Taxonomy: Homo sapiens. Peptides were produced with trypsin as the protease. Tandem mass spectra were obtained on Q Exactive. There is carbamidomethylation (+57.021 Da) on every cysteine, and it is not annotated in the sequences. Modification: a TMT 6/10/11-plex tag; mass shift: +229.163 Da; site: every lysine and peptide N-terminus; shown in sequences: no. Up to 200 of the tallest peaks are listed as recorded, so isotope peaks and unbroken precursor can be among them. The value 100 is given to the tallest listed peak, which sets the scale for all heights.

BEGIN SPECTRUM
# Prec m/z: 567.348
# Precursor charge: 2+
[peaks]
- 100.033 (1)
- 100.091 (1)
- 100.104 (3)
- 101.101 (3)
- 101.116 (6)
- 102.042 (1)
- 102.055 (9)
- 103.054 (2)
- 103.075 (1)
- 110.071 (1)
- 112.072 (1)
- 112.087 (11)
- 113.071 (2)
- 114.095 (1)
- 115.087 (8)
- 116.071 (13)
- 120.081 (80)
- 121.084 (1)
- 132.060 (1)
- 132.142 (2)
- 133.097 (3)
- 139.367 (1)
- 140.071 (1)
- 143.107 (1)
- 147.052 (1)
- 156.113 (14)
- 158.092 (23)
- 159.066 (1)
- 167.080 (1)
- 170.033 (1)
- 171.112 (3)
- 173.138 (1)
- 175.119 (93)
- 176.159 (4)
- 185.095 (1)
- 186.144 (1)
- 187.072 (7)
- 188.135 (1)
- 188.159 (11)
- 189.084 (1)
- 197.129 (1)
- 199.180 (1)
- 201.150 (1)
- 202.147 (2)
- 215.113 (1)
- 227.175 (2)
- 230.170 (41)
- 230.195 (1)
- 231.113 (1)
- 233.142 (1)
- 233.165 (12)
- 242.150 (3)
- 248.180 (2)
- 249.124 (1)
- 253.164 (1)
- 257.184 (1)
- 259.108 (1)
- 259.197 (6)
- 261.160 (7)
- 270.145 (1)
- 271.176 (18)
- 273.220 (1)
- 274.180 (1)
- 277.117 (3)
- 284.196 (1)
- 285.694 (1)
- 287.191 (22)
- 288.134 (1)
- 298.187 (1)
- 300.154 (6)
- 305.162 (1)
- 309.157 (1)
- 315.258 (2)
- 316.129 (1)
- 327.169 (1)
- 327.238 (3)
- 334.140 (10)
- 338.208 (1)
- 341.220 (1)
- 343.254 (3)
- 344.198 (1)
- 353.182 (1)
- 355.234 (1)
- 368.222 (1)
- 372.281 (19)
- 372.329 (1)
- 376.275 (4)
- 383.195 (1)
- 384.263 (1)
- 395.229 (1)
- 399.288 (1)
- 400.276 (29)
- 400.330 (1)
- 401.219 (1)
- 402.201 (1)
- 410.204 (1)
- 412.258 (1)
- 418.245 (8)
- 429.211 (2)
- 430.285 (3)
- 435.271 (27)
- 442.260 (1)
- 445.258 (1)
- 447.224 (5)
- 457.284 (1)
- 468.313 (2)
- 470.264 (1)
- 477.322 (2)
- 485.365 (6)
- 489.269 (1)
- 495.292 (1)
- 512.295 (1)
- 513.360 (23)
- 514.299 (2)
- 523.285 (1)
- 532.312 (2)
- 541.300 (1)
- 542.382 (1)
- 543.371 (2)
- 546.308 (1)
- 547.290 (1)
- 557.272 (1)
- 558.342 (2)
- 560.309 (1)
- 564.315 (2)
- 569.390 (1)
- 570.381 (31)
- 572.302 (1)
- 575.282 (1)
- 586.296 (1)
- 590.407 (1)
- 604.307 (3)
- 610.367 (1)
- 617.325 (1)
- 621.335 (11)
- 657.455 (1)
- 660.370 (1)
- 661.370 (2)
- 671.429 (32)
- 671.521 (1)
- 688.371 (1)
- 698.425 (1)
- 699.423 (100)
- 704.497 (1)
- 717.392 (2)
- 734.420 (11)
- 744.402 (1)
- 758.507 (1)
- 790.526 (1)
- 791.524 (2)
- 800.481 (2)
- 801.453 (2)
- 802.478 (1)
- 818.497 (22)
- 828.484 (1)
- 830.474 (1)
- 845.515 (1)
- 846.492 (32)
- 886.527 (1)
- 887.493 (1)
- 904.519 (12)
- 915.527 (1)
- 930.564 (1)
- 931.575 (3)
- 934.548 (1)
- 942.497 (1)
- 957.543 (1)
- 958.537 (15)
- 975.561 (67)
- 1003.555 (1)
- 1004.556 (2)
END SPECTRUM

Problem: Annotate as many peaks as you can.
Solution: {"175.12": "y1 +R", "435.27": "y3 +FL", "564.32": "y4 +E", "621.34": "y5 +G", "734.42": "y6 +L", "287.19": "b1 +G", "400.28": "b2 +L", "513.36": "b3 +L", "570.38": "b4 +G", "699.42": "b5 +E", "846.49": "b6 +F", "158.09": "y1-NH3", "271.18": "y2-NH3", "418.25": "y3-NH3", "546.31": "y4-H2O", "547.29": "y4-NH3", "604.31": "y5-NH3", "717.39": "y6-NH3", "830.47": "y7-NH3", "828.48": "b6-H2O", "259.20": "a1", "372.28": "a2", "485.37": "a3", "671.43": "a5", "818.50": "a6", "558.34": "precursor-H2O++", "171.11": "internal LG", "187.07": "internal GE", "199.18": "internal LL-CO", "227.18": "internal LL", "233.17": "internal FL-CO", "249.12": "internal EF-CO", "259.11": "internal EF-H2O", "261.16": "internal FL", "277.12": "internal EF", "284.20": "internal LLG", "300.15": "internal LGE", "316.13": "internal GEF-H2O", "334.14": "internal GEF", "447.22": "internal LGEF", "102.06": "Imm-E", "112.09": "Imm-R-NH3", "120.08": "Imm-F", "230.17": "intact tag", "121.08": "Imm-F isotope"}

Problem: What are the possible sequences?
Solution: GLLGEFLR
Reliability: 99%